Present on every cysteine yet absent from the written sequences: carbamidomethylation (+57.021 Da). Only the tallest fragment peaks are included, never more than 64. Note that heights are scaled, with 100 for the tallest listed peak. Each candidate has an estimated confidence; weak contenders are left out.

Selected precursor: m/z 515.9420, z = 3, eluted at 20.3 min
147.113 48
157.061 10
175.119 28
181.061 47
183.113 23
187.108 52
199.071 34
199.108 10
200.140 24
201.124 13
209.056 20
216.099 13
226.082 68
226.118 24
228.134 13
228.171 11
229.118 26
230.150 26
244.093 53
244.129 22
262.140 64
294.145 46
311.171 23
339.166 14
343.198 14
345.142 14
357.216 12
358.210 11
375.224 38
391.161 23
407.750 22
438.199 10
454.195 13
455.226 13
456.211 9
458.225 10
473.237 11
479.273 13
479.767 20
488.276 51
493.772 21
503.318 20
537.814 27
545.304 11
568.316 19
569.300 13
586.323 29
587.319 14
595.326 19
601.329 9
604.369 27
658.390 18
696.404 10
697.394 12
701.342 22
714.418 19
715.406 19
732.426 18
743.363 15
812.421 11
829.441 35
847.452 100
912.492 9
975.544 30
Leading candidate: ENIDVKDQTKLDK - firm
Modifications: none
Molecular formula: C65H112N18O25
Calculated mass: 1544.8046 Da
Precursor mass error: -0.3 ppm
Bond coverage: 11 of 12
Protein match: Enolase (MMYC01_204193, A0A175W3F4)
Position in protein: 80-92
Organism: Madurella mycetomatis
Precursor neutral mass: 1544.804 Da
What each peak is: 147.113 [y1], 200.140 [internal NI-CO], 201.124 [internal ID-CO], 216.099 [a2], 226.082 [b2-H2O], 228.134 [internal NI], 228.171 [internal VK], 229.118 [internal ID], 230.150 [internal TK], 244.093 [b2], 244.129 [y2-H2O], 262.140 [y2], 339.166 [b3-H2O], 343.198 [internal DVK], 345.142 [internal DQT], 357.216 [y3-H2O], 358.210 [internal QTK], 375.224 [y3], 454.195 [b4-H2O], 458.225 [internal DVKD], 473.237 [internal KDQT], 479.273 [y8-H2O^2], 479.767 [y8-NH3^2], 488.276 [y8^2], 503.318 [y4], 537.814 [y9^2], 586.323 [y10-H2O^2], 595.326 [y10^2], 604.369 [y5], 714.418 [y6-H2O], 732.426 [y6], 829.441 [y7-H2O], 847.452 [y7], 975.544 [y8]

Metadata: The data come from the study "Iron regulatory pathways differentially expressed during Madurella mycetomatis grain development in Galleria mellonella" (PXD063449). Organism(s): Madurella mycetomatis. Experimental condition: strain: MM55; material: mycelia; treatment: iron limitation; time: 7 days; medium: iron-deplete yeast nitrogen base with glucose and glutamine, pH 6.5; extract: SDS lysate, FASP tryptic digest. The proteins had been digested by trypsin. The peptide ions were fragmented by HCD; the mass spectrometer was Q Exactive.